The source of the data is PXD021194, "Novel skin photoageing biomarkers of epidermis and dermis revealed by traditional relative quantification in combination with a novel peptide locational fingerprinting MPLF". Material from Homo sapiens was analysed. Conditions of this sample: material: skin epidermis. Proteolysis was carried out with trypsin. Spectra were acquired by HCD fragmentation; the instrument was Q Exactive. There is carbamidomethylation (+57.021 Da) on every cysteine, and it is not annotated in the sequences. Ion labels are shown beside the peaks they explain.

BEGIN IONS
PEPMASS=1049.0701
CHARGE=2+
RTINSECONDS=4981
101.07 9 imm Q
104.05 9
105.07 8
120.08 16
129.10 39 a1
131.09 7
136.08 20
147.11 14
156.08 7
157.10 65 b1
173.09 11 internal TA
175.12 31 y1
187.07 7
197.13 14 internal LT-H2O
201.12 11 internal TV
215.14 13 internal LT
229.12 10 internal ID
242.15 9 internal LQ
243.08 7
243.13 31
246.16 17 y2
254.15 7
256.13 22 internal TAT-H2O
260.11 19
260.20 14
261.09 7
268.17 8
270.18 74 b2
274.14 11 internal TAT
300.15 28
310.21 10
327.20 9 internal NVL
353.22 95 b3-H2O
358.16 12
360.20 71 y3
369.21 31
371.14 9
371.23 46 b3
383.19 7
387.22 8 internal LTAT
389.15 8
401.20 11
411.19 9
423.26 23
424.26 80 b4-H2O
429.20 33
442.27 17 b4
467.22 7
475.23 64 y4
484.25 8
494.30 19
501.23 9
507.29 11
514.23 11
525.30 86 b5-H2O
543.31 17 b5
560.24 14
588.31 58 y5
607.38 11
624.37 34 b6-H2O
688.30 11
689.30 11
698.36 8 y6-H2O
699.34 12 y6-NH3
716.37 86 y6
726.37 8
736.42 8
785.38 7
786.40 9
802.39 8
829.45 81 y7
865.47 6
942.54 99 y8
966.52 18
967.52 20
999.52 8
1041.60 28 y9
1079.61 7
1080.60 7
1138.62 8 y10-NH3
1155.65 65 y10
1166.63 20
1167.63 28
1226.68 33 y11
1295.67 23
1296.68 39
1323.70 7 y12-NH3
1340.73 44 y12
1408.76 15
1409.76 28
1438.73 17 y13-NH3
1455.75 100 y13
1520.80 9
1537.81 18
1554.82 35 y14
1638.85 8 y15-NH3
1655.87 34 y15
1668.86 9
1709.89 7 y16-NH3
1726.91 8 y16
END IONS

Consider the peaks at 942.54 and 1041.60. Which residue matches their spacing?
The spacing comes out at 99.06. That corresponds to valine (V), residue mass 99.07.

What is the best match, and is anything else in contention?
- [Carbamyl]-ILTATVDNANVLLQIDNAR: 90%

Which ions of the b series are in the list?
b1, b2, b3, b4 and b5.